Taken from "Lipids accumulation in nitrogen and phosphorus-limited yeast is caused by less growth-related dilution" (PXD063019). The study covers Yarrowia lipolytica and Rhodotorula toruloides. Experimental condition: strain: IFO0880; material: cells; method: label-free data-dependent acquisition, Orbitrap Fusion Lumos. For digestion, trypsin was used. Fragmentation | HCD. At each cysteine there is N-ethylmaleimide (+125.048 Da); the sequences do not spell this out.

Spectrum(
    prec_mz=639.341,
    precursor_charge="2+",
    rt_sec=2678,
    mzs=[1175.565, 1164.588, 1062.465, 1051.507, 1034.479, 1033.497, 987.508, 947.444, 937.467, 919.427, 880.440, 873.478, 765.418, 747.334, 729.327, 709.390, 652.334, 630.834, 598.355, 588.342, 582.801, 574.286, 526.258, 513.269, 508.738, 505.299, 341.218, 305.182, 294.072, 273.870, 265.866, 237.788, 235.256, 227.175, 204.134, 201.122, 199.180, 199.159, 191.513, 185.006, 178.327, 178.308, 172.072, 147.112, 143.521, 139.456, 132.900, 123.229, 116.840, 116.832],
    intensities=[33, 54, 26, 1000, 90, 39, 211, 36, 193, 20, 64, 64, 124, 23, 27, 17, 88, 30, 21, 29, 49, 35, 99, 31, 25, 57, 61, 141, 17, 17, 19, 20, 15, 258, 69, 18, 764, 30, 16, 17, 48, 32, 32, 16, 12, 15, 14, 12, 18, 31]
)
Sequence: LINGDIM(ox)TVTGK [0.99]
Chemical formula: C54H96N14O19S
Intensity explained: 85%
Backbone bonds with an ion: 10 of 11
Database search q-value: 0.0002
Precursor neutral mass: 1276.667 Da
Residues whose order the peaks leave open: T8-V9
Peak labels: y1 = 147.112, internal NG = 172.072, a2 = 199.180, internal TV = 201.122, y2 = 204.134, b2 = 227.175, y3 = 305.182, b3 = 341.218, y5 = 505.299, b5 = 513.269, y10^2 = 526.258, y11-NH3^2 = 574.286, y11^2 = 582.801, prec-NH3^2 = 630.834, y6 = 652.334, b7-CH4SO = 709.390, y7 = 765.418, y8 = 880.440, y9 = 937.467, y10-CH4SO = 987.508, y10-H2O = 1033.497, y10-NH3 = 1034.479, y10 = 1051.507, y11 = 1164.588